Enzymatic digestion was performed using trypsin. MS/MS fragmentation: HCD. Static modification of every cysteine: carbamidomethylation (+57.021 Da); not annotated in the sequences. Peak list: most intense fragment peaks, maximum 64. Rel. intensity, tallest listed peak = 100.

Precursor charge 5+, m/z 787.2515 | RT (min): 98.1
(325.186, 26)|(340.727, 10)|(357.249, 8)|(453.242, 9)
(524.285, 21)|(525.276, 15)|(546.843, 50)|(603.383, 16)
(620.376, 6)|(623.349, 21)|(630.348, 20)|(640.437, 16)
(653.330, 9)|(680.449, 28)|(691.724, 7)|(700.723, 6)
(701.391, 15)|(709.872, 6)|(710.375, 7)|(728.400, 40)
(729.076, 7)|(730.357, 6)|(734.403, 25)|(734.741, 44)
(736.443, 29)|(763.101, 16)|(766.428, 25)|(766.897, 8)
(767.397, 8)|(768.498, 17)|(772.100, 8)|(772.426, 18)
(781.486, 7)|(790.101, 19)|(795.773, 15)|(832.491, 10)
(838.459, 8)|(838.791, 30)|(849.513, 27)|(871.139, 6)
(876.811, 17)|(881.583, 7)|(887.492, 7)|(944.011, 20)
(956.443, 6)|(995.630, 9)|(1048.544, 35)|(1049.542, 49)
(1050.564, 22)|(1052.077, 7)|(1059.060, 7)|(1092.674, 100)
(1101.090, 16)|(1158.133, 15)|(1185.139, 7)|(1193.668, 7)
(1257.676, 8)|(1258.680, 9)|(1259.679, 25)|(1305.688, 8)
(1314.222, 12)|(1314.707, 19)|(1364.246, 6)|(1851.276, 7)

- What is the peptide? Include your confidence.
  HLQLAVRNDEELNKLLGGVTIAQ[Deamidated]GGVLPNIQAVLLPK
Estimated confidence: 85%
Next best: HLQLAVRNDEELN[Deamidated]KLLGGVTIAQGGVLPNIQAVLLPK (10%)
These differ only in where the modification sits.

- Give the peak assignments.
  internal LPN at 325.186, y3 at 357.249, internal PNIQ at 453.242, b9^2 at 524.285, y10^2 at 546.843, y11^2 at 603.383, internal PNIQAV at 623.349, y6 at 640.437, b11^2 at 653.330, b19^3 at 700.723, b12^2 at 709.872, b12^2 iso1 at 710.375, b20^3 at 734.403, b20^3 iso1 at 734.741, b13^2 at 766.897, b13^2 iso1 at 767.397, y7 at 768.498, b21^3 at 772.100, b22^3 at 795.773, b23^3 at 838.791, b25^3 at 876.811, y8 at 881.583, b15^2 at 887.492, b16^2 at 944.011, y9 at 995.630, b19^2 at 1050.564, y10 at 1092.674, b20^2 at 1101.090, b23^2 at 1257.676, b25-H2O^2 at 1305.688, b25^2 at 1314.707, b26^2 at 1364.246

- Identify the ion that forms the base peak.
  Identity of m/z 1092.674: y10 - the last 10 residues (PNIQAVLLPK), charge 1+.